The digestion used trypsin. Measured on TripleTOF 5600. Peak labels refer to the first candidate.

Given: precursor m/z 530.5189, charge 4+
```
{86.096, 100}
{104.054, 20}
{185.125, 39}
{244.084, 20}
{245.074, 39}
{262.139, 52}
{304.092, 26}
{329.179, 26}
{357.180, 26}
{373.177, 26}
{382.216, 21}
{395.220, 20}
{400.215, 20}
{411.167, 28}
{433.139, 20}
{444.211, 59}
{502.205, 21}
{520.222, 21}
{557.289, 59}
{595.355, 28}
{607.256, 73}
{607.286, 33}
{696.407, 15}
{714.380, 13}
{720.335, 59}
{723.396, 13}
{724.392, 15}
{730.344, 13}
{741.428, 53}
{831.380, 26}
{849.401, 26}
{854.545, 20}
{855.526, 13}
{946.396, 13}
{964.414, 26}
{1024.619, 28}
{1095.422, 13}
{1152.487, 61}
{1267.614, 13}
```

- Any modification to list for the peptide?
  No, none.

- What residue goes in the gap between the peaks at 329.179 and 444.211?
  The residue matching the gap of 115.032 is aspartate (D), residue mass 115.027.

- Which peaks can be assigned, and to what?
  86.096 [imm L/I], 104.054 [imm M], 262.139 [y2], 329.179 [b3], 357.180 [internal LQD], 373.177 [y3-H2O], 433.139 [internal GMDE], 444.211 [b4], 502.205 [y4-H2O], 520.222 [y4], 557.289 [b5], 607.256 [y5], 720.335 [y6], 723.396 [b7-H2O], 724.392 [b7-NH3], 741.428 [b7], 831.380 [y7-H2O], 849.401 [y7], 946.396 [y8-H2O], 964.414 [y8], 1024.619 [b10], 1152.487 [y10]

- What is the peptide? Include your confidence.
  1. SLQDIIAILGMDELSEEDK: 0.99

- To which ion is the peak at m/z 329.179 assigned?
  The signal at m/z 329.179 is annotated b3: the first 3 residues (SLQ), charge 1+.